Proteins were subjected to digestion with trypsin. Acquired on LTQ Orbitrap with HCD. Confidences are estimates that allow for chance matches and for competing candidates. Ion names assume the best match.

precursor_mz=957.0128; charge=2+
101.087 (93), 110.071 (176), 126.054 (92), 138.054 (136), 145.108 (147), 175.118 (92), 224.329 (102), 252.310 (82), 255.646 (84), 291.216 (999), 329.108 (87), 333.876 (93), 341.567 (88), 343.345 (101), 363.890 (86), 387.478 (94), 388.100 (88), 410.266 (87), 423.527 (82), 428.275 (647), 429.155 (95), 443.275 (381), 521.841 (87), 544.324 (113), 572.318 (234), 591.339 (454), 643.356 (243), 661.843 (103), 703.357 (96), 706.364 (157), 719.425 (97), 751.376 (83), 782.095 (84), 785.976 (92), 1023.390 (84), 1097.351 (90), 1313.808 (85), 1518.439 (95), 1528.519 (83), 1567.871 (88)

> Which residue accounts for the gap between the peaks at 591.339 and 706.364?
Gap 115.025: aspartate (D), residue mass 115.027.

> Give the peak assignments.
| m/z | ion |
|---|---|
| 291.216 | y1 |
| 428.275 | y2 |
| 591.339 | y3 |
| 706.364 | y4 |
| 443.275 | b3 |
| 572.318 | b4 |
| 643.356 | b5 |
| 661.843 | b9^2 |
| 410.266 | y2-H2O |
| 544.324 | a4 |
| 110.071 | imm(H) |
| 145.108 | cleaved tag |

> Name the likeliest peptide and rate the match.
[iTRAQ4plex]-AINEAYK[iTRAQ4plex]EDYHK[iTRAQ4plex] (99%)

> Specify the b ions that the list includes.
b3, b4, b5 and b9.